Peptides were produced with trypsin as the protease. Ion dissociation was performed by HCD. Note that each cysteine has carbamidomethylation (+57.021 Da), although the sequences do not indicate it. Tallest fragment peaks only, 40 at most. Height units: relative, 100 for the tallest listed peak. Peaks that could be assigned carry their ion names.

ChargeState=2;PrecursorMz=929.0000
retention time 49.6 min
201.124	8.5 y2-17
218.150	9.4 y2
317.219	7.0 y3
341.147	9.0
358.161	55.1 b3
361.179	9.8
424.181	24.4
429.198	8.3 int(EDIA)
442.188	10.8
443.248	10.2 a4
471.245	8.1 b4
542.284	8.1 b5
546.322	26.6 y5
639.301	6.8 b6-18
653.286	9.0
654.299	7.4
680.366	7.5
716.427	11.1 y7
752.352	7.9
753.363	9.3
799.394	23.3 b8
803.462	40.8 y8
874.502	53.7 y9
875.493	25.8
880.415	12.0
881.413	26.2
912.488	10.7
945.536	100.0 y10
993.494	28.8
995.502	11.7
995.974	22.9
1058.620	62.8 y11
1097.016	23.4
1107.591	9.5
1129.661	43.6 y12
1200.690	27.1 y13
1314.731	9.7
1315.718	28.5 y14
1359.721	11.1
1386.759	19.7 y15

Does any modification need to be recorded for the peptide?
Yes, report deamidation on N6.

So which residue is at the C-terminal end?
Lysine (K)

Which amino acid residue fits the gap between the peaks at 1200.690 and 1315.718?
The difference is 115.028, which corresponds to asparagine (N) with deamidation, residue mass 115.027.

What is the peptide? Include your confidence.
* LEDIAN(deam)AALAASAVTQVAK	almost certain, 99%

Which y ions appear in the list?
y2, y3, y5, y7, y8, y9, y10, y11, y12, y13, y14 and y15.

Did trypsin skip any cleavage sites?
The peptide contains none.

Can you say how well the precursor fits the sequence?
Theoretical m/z = 929.0018, thus error = -2.0 ppm.